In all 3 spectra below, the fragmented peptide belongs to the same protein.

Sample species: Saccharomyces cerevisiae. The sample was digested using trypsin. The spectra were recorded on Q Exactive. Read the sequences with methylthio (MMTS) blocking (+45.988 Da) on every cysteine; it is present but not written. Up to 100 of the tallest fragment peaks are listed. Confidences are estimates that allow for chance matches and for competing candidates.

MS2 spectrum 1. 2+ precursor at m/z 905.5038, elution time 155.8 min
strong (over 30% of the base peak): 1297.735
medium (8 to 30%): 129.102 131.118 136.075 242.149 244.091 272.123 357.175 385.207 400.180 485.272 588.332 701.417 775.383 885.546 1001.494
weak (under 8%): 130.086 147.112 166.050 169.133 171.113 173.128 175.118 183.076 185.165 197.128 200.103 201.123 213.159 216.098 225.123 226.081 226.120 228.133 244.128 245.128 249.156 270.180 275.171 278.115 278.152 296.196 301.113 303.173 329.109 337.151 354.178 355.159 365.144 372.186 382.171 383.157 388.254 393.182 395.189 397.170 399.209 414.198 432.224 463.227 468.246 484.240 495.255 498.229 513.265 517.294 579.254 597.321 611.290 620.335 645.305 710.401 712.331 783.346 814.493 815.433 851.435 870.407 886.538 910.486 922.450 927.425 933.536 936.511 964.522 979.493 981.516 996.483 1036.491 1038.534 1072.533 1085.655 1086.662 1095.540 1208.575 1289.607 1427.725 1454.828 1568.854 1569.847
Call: LQDGVPDSIALLAEAGIK (0.99)
Interpreted peaks: 147.11 y1 +K, 388.25 y4 +AGI, 517.29 y5 +E, 588.33 y6 +A, 701.42 y7 +L, 814.49 y8 +L, 885.55 y9 +A, 1085.66 y11 +SI, 1297.74 y13 +PD, 1568.85 y16 +DGV, 242.15 b2 +LQ, 357.18 b3 +D, 414.20 b4 +G, 513.27 b5 +V, 129.10 y1-H2O, 130.09 y1-NH3, 225.12 b2-NH3, 397.17 b4-NH3, 495.26 b5-H2O, 485.27 a5, 272.12 int. DGV, 301.11 int. QDG, 385.21 int. LAEA, 400.18 int. QDGV, 484.24 int. PDSIA, 597.32 int. PDSIAL, 1086.66 y11 iso1, 1569.85 y16 iso1

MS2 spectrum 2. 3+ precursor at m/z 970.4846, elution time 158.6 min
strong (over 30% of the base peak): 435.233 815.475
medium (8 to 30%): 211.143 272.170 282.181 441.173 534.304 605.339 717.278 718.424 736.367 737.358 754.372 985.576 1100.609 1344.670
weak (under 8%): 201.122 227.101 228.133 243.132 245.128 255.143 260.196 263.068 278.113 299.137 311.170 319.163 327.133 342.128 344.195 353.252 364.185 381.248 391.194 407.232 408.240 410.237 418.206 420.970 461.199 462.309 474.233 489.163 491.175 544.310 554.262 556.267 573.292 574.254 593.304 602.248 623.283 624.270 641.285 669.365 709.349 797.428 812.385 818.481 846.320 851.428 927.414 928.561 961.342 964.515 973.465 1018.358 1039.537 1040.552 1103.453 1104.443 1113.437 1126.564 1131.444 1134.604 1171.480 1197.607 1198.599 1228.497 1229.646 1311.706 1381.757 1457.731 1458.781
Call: TVYYNLPLPEDM[+15.9949]LDEDGLPLAVYPR (0.99)
Interpreted peaks: 272.17 y2 +PR, 435.23 y3 +Y, 534.30 y4 +V, 605.34 y5 +A, 718.42 y6 +L, 815.48 y7 +P, 408.24 y7++, 928.56 y8 +L, 985.58 y9 +G, 1100.61 y10 +D, 1229.65 y11 +E, 1344.67 y12 +D, 973.47 y17++, 201.12 b2 +TV, 364.19 b3 +Y, 641.29 b5 +YN, 754.37 b6 +L, 851.43 b7 +P, 964.52 b8 +L, 255.14 y2-NH3, 418.21 y3-NH3, 1126.56 y20-NH3++, 623.28 b5-H2O, 624.27 b5-NH3, 736.37 b6-H2O, 737.36 b6-NH3, 211.14 int. LP, 227.10 int. PE, 228.13 int. NL, 263.07 int. DM[+15.9949], 278.11 int. YN, 282.18 int. PLA, 299.14 int. YY-CO, 327.13 int. YY, 342.13 int. PED, 381.25 int. GLPL, 391.19 int. YNL, 441.17 int. YYN, 489.16 int. PEDM[+15.9949], 491.18 int. DM[+15.9949]LD, 544.31 int. PLAVY, 554.26 int. YYNL, 602.25 int. PEDM[+15.9949]L, 717.28 int. PEDM[+15.9949]LD

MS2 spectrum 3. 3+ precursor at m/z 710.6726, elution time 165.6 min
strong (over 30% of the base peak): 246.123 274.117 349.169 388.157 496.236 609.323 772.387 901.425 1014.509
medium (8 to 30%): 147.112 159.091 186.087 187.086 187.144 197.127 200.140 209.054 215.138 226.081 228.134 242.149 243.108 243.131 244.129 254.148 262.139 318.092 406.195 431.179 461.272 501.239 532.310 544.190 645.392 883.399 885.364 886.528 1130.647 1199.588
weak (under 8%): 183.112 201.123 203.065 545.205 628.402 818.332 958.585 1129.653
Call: SWNISDDLGQIEYIFSDK (0.99)
Interpreted peaks: 147.11 y1 +K, 262.14 y2 +D, 349.17 y3 +S, 496.24 y4 +F, 609.32 y5 +I, 772.39 y6 +Y, 901.43 y7 +E, 1014.51 y8 +I, 1199.59 y10 +GQ, 274.12 b2 +SW, 388.16 b3 +N, 501.24 b4 +I, 818.33 b7 +SDD, 244.13 y2-H2O, 246.12 a2, 183.11 int. IS-H2O, 186.09 int. GQ, 200.14 int. NI-CO, 201.12 int. IS, 203.07 int. SD, 215.14 int. IE-CO, 228.13 int. NI, 242.15 int. QI, 243.13 int. IE, 318.09 int. SDD, 406.20 int. IEY, 159.09 imm W
Probably co-isolated: NQPESDDVLTAALQLASNLK, 3+, precursor 709.70. Ions: 243.11 b2, 461.27 y4, 645.39 y6, 886.53 y8, 1129.65 y11

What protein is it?
Phospholipid-transporting ATPase DNF2 (DNF2, Q12675).